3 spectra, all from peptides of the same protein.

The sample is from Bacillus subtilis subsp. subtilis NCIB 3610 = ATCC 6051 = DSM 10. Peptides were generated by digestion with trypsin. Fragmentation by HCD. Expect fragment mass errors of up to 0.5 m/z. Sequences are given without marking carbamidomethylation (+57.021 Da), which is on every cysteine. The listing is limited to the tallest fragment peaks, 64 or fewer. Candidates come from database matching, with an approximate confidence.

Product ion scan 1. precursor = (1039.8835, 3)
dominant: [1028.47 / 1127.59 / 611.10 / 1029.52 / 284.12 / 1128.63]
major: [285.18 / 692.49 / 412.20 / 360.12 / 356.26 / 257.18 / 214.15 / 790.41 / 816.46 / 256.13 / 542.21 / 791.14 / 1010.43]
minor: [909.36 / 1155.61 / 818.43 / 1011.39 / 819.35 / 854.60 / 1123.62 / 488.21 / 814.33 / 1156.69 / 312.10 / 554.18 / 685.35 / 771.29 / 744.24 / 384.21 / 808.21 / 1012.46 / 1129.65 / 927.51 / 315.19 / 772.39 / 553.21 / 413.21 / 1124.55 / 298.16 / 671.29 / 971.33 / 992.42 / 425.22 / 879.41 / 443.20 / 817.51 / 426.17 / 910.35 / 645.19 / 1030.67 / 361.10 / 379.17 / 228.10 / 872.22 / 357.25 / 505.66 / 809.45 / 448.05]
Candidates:
1. GVGAVYIRPDVPWKPVYPLTTHEYGFR [0.99]
Assigned peaks: 379.17 is y3 | 542.21 is y4 | 671.29 is y5 | 808.21 is y6 | 909.36 is y7 | 1010.43 is y8 | 505.66 is y8++ | 1123.62 is y9 | 611.10 is y10++ | 692.49 is y11++ | 854.60 is y14++ | 214.15 is b3 | 384.21 is b5 | 816.46 is b8 | 1028.47 is b10 | 1127.59 is b11 | 818.43 is b15++ | 1155.61 is b21++ | 992.42 is y8-H2O | 257.18 is a4 | 790.41 is y13++ or y6-H2O | 817.51 is b8 13C | 910.35 is y7 13C | 1029.52 is b10 13C | 1124.55 is y9 13C | 1128.63 is b11 13C

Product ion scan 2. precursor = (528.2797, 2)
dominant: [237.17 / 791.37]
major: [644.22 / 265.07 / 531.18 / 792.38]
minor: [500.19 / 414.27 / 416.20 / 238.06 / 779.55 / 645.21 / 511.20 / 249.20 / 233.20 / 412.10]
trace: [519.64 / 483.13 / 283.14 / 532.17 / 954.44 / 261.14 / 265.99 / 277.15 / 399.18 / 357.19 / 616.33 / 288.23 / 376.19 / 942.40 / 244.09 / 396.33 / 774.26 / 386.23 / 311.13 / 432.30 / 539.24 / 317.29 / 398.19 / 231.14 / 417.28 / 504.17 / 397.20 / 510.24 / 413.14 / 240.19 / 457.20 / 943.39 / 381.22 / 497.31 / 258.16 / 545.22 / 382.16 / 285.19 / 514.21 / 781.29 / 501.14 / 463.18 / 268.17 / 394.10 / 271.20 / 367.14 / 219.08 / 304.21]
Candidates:
1. TYFLDQIR [0.99]
Assigned peaks: 288.23 is y2 | 416.20 is y3 | 531.18 is y4 | 644.22 is y5 | 791.37 is y6 | 954.44 is y7 | 265.07 is b2 | 412.10 is b3 | 399.18 is y3-NH3 | 237.17 is a2 | 413.14 is b3 13C | 417.28 is y3 13C | 532.17 is y4 13C | 645.21 is y5 13C | 792.38 is y6 13C

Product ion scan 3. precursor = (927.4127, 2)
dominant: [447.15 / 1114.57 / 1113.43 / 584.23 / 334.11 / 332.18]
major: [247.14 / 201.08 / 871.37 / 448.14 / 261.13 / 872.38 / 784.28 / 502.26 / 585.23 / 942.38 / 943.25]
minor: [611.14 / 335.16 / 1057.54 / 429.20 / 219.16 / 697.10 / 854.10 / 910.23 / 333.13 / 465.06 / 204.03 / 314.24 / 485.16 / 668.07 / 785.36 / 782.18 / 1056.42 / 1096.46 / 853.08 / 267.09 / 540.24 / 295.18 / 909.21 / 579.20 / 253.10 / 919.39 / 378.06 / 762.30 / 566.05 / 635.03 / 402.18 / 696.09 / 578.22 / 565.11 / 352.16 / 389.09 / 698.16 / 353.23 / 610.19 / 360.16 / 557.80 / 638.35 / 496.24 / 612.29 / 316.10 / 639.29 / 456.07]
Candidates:
1. LSMDMYGNASSLHDAGGK [0.99]
Assigned peaks: 204.03 is y2 | 261.13 is y3 | 332.18 is y4 | 584.23 is y6 | 784.28 is y8 | 871.37 is y9 | 942.38 is y10 | 1056.42 is y11 | 1113.43 is y12 | 201.08 is b2 | 578.22 is b5 | 1096.46 is y12-NH3 | 314.24 is y4-H2O or b3-H2O | 429.20 is y5-H2O or b4-H2O | 447.15 is y5 or b4 | 585.23 is y6 13C | 785.36 is y8 13C

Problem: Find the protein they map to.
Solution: Putative cysteine desulfurase NifS (nifS, P38033).

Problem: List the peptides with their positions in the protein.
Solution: LSMDMYGNASSLHDAGGK (23-40), GVGAVYIRPDVPWKPVYPLTTHEYGFR (206-232), TYFLDQIR (267-274).

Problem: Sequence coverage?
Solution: 53/395 residues (13%).